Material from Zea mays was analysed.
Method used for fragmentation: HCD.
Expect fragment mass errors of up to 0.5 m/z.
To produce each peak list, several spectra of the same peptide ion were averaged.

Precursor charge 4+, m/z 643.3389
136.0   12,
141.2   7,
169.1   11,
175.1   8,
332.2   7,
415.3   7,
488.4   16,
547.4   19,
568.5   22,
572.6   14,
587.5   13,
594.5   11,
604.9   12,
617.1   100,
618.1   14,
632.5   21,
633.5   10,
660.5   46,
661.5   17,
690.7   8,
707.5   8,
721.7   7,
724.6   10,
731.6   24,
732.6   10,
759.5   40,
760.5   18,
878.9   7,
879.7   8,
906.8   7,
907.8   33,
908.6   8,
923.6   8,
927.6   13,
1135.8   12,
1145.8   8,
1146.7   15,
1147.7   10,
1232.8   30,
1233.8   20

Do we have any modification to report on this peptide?
Yes. To be listed: oxidation on M11.

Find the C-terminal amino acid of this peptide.
Arginine (R).

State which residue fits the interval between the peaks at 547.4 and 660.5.
The residue matching the gap of 113.1 is leucine or isoleucine (L/I), residue mass 113.1.

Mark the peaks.
175.1  y1 +R
488.4  y4 +TVL
587.5  y5 +V
724.6  y6 +H
923.6  y8 +AQ
1135.8  y10 +PD
568.5  y10(2+)
1232.8  y11 +P
617.1  y11(2+)
690.7  y12(2+) +M[+15.9949]
572.6  y15(3+) +AYT
604.9  y16(3+) +P
547.4  b4
660.5  b5 +I
759.5  b6 +V
927.6  b8 +PA
707.5  y6-NH3
632.5  a5
136.0  Imm-Y
661.5  b5 M+1
760.5  b6 M+1
1233.8  y11 M+1

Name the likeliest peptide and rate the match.
RFGWIVPAYTM[+15.9949]PPDAQHVTVLR
Est. probability: 0.99
Lower-ranked matches: none in contention

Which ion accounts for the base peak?
What appears at m/z 617.1 is y11(2+), namely the last 11 residues (PPDAQHVTVLR), charge 2+.

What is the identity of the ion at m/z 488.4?
m/z 488.4 corresponds to y4, i.e. the last 4 residues (TVLR), charge 1+.